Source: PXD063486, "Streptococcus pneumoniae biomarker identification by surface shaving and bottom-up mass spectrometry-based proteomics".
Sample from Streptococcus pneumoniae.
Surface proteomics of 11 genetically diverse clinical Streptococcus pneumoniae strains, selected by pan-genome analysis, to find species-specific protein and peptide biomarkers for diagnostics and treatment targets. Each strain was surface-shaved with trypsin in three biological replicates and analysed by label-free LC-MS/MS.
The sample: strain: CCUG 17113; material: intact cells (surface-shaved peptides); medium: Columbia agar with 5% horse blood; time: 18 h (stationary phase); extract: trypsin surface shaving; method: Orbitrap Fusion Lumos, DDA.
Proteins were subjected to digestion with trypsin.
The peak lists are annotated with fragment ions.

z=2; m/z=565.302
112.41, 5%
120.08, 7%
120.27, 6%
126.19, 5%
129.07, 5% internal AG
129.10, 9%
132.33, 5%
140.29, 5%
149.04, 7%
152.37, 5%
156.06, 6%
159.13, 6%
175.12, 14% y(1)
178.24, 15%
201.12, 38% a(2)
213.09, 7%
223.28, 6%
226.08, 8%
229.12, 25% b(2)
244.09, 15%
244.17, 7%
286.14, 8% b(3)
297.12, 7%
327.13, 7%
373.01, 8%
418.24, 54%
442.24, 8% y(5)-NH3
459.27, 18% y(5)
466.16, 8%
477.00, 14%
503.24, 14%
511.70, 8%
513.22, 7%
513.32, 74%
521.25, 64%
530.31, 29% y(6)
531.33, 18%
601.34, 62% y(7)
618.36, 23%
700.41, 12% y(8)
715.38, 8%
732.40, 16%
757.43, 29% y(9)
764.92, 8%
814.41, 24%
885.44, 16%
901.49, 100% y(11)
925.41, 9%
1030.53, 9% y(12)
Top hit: VEGSGVAAGGAVR
Est. probability: 99%
Other candidates: none
Molecular formula: C46H80N16O17
Monoisotopic mass: 1128.5887 Da
Share of listed intensity explained: 41%
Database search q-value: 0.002
Taxon: Streptococcus pneumoniae
Precursor neutral mass: 1128.589 Da
Specificity: one end was not made by the enzyme